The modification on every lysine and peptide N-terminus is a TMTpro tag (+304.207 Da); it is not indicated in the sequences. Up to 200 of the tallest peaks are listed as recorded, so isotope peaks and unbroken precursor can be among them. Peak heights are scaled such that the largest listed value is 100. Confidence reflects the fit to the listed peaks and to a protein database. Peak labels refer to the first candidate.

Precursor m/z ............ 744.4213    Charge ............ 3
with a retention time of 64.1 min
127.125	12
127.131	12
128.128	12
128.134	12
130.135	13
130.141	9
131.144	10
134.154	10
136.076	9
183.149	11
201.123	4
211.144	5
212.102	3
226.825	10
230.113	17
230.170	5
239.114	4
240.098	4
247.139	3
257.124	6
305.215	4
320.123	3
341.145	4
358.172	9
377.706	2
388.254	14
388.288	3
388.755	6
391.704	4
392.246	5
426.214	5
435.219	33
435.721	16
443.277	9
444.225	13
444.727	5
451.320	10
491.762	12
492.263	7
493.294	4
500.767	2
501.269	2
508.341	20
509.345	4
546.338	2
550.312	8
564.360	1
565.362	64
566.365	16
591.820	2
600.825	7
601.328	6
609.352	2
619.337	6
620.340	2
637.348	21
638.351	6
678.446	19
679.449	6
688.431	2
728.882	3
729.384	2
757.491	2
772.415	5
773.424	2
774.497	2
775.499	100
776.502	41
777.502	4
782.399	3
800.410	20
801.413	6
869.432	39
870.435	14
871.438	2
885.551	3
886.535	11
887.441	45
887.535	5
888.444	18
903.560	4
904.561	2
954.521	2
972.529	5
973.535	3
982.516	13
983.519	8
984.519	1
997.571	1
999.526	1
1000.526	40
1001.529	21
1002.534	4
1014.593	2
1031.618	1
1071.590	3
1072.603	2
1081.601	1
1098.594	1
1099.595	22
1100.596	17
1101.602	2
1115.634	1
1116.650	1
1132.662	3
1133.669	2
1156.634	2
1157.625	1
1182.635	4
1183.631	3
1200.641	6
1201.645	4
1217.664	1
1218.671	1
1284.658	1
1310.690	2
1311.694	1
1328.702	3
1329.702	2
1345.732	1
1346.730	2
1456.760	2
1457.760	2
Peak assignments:
y1+ +K	451.320
y2+ +G	508.341
y3+ +G	565.362
y4+ +L	678.446
y5+ +P	775.499
y5++	388.254
y6+ +Q	903.560
y7+ +Q	1031.618
y8+ +T	1132.662
b1+ +S	392.246
b2+ +T	493.294
b3+ +G	550.312
b4+ +S	637.348
b5+ +Y	800.410
b6+ +S	887.441
b7+ +L	1000.526
b8+ +V	1099.595
b9+ +T	1200.641
b10+ +Q	1328.702
b11+ +Q	1456.760
y6-NH3+	886.535
y7-NH3+	1014.593
y8-NH3+	1115.634
b4-H2O+	619.337
b5-H2O+	782.399
b6-H2O+	869.432
b7-H2O+	982.516
b9-H2O+	1182.635
b10-H2O+	1310.690
a4+	609.352
a5+	772.415
a7+	972.529
PL-CO internal	183.149
SL internal	201.123
PL internal	211.144
TQ-H2O internal	212.102
TQ internal	230.113
QQ internal	257.124
TQQ internal	358.172
immonium Y	136.076
cleaved tag	305.215
reporter ion	127.125
reporter ion	127.131
reporter ion	128.128
reporter ion	128.134
reporter ion	130.135
reporter ion	130.141
reporter ion	131.144
reporter ion	134.154
y5++ isotope	388.755
y2+ isotope	509.345
y3+ isotope	566.365
b4-H2O+ isotope	620.340
b4+ isotope	638.351
y4+ isotope	679.449
a5+ isotope	773.424
y5+ isotope	776.502
y5+ 2nd isotope	777.502
b5+ isotope	801.413
b6-H2O+ isotope	870.435
b6-H2O+ 2nd isotope	871.438
y6-NH3+ isotope	887.535
b6+ isotope	888.444
y6+ isotope	904.561
a7+ isotope	973.535
b7-H2O+ isotope	983.519
b7-H2O+ 2nd isotope	984.519
b7+ isotope	1001.529
b7+ 2nd isotope	1002.534
b8+ isotope	1100.596
b8+ 2nd isotope	1101.602
y8+ isotope	1133.669
b9-H2O+ isotope	1183.631
b9+ isotope	1201.645
b10-H2O+ isotope	1311.694
b10+ isotope	1329.702
b11+ isotope	1457.760
Best hit: STGSYSLVTQQPLGGK
Posterior probability: 99%
Competing matches: none found
Theoretical neutral mass: 2230.2454 Da; Precursor error: -1.5 ppm; Matched intensity: 81%; Bond coverage: 15 of 15; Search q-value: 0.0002; Stretches of unproven order: none

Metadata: Proteolytic enzyme: trypsin. Instrument of acquisition: Orbitrap Fusion Lumos.